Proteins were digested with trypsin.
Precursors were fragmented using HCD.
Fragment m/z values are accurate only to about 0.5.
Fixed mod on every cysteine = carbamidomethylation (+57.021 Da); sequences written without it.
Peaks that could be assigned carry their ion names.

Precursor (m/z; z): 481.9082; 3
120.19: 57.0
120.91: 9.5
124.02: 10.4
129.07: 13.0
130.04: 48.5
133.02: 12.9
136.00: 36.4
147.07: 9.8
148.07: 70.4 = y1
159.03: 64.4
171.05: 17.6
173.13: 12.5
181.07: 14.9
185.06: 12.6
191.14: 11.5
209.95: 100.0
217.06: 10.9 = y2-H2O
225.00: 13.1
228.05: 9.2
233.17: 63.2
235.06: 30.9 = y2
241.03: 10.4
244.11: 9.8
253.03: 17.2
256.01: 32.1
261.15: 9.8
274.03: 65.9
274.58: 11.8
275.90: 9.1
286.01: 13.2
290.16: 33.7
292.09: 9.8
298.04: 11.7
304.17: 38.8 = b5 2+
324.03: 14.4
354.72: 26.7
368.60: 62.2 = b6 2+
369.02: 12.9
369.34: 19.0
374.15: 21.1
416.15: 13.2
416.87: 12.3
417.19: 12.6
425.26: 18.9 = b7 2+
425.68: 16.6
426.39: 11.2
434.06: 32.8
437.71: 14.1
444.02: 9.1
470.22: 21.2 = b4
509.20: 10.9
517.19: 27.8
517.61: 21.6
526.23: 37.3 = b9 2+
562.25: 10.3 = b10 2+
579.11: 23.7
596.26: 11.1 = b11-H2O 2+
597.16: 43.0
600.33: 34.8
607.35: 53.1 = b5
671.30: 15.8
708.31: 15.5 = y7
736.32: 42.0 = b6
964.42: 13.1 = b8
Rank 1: IRISHELDSASSE
Assignment confidence: almost certain, 99%
Runners-up: -
Calculated mass: 1442.7001 Da | Precursor mass error: +1.8 ppm | Share of listed intensity explained: 28% | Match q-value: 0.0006 | Termini: one end was not made by the enzyme